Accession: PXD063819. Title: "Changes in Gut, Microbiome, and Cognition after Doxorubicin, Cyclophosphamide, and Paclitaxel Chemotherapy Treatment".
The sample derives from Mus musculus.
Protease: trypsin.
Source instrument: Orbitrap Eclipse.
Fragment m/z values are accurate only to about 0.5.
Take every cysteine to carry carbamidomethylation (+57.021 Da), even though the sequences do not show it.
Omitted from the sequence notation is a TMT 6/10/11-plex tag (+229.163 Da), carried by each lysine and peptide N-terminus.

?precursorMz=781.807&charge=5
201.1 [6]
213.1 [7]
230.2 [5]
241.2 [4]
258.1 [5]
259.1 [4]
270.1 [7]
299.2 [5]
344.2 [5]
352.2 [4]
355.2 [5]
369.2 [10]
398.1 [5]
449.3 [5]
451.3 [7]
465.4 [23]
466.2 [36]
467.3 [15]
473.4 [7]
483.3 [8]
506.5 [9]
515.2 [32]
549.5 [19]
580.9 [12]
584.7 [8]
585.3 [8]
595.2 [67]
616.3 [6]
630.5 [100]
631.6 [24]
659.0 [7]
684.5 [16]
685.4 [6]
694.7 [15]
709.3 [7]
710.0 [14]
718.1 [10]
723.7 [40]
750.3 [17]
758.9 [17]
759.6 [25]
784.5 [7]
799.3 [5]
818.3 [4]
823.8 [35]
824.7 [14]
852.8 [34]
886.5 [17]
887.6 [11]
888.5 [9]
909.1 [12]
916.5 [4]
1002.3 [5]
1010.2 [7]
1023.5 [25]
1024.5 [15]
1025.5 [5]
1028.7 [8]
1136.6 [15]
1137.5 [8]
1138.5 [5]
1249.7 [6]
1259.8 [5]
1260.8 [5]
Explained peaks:
352.2,y3-NH3
369.2,y3
449.3,y4-NH3
465.4,b5++
466.2,y4
467.3,y4 isotope
515.2,b6++
595.2,b7++ or y5-H2O
630.5,b8++
684.5,y6
685.4,y6 isotope
718.1,y13++
723.7,b9++
758.9,b10++
799.3,y7
823.8,b11++
852.8,y16++
886.5,y8
887.6,y8 isotope
909.1,y17++
916.5,b13++
1002.3,y19++
1023.5,y9
1024.5,y9 isotope
1028.7,b6
1136.6,y10
1137.5,y10 isotope
1249.7,y11
1259.8,b8
1260.8,b8 isotope
ID: KGATLVCAWAEEGADALGPDGQLLHSDAFPPPR
Est. probability: 0.99
Formula: C168[13C]8H272N44[15N]2O52S; Calculated monoisotopic mass: 3903.9984 Da; Bonds covered: 19 of 32; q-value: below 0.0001; From protein: Ketohexokinase (Khk, P97328); Taxon: Mus musculus; Measured neutral mass: 3903.999 Da